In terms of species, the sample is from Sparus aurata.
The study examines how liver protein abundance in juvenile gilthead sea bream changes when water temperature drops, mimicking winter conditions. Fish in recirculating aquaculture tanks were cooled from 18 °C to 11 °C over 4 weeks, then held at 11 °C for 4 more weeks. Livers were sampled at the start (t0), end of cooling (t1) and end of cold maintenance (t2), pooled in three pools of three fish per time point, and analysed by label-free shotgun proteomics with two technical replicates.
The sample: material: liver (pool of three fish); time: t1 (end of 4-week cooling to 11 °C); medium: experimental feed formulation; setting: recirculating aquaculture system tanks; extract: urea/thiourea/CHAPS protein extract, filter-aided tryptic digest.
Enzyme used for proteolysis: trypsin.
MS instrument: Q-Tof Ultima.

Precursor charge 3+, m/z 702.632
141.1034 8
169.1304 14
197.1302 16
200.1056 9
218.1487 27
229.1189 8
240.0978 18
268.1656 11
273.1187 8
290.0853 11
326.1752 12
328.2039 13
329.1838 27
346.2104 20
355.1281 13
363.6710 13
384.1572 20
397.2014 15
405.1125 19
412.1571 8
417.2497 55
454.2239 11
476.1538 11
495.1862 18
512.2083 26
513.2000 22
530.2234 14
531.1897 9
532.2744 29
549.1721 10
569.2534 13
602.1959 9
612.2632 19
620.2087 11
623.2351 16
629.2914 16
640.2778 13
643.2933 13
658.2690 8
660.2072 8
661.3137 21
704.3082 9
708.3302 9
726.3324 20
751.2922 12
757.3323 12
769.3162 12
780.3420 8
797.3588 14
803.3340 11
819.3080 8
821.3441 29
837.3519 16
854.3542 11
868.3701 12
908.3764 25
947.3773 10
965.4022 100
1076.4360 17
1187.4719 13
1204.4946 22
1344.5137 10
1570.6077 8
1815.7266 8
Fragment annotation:
ion	m/z
y2 +AK	218.1487
y3 +Q	346.2104
y4 +A	417.2497
y5 +D	532.2744
y6 +E	661.3137
y7 +C(cam)	821.3441
y8 +S	908.3764
y9 +G	965.4022
b5	454.2239
y3-NH3	329.1838
y6-H2O	643.2933
y7-H2O	803.3340
y9-H2O	947.3773
y10-NH3	1076.4360
y11-NH3	1204.4946
int(PV)	197.1302
int(VE)	229.1189
int(APV)	268.1656
int(QGS)	273.1187
int(PVEQD)	569.2534
Likeliest peptide: GAPVEQDGMQQGSC(cam)EDAQAK
Est. probability: 90%
PTMs: carbamidomethylation on C14 | Monoisotopic mass: 2104.8790 Da | From protein: Fetuin B (LOC115591718, A0A671VS13) | Protein positions: 103-122 | Neutral mass: 2104.874 Da | Peptide ends: one end was not made by the enzyme | Order taken from the database: G1-E5, Q6-Q11, A19-K20